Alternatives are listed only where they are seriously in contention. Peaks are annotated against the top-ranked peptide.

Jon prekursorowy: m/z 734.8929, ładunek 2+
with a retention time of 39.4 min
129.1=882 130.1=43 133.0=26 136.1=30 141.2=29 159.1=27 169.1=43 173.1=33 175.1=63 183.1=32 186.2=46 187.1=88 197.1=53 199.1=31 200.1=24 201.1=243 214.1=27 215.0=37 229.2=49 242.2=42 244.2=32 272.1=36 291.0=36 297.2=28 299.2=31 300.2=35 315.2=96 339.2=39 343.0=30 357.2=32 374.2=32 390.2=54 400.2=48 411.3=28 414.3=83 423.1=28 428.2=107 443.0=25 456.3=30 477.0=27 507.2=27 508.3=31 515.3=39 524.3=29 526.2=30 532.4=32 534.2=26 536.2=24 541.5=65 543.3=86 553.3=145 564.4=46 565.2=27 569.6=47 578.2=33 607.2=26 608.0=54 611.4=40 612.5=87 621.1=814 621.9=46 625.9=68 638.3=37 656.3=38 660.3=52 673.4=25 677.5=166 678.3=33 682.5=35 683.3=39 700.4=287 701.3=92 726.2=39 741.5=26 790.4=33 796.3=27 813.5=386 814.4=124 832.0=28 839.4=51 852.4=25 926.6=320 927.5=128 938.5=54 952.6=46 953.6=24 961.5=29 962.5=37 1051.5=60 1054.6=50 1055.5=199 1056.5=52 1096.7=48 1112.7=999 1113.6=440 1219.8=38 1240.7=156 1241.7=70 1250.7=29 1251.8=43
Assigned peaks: 175.1 -> y1, 390.2 -> y3, 553.3 -> y4, 700.4 -> y5, 813.5 -> y6, 926.6 -> y7, 1055.5 -> y8, 1112.7 -> y9, 1240.7 -> y10, 621.1 -> y10++, 677.5 -> y11++, 229.2 -> b2, 357.2 -> b3, 414.3 -> b4, 543.3 -> b5, 656.3 -> b6, 682.5 -> y5-H2O, 683.3 -> y5-NH3, 339.2 -> b3-H2O, 526.2 -> b5-NH3, 201.1 -> a2, 515.3 -> a5, 741.5 -> a7, 136.1 -> imm(Y), 701.3 -> y5 isotope, 814.4 -> y6 isotope, 927.5 -> y7 isotope, 1056.5 -> y8 isotope, 1113.6 -> y9 isotope, 1241.7 -> y10 isotope
Candidates:
  DIKGEILFYNTR (prob. 99%)
PTMs: none
Molecular formula: C67H105N17O20
Share of listed intensity explained: 59%
Backbone bonds with an ion: 10 of 11
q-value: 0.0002
Protein's organism: Ruminiclostridium cellulolyticum
Order taken from the database: N10-T11

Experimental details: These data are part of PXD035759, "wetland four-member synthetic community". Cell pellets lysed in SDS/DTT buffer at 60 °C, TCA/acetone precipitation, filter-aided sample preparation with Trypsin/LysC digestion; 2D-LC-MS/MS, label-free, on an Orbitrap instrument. The sample: organism: Ruminiclostridium cellulolyticum + Desulfovibrio vulgaris + Methanospirillum hungatei + Methanosaeta concilii; strain: H10 + Hildenborough + JF-1 + GP6; material: cells (quad-culture cell pellet); medium: modified VM medium with 10 g/L cellulose. The proteins were cleaved with trypsin. Instrument: LTQ Orbitrap Elite (fragmentation by HCD). Fragments were measured at unit resolution, so match them within 0.5 m/z.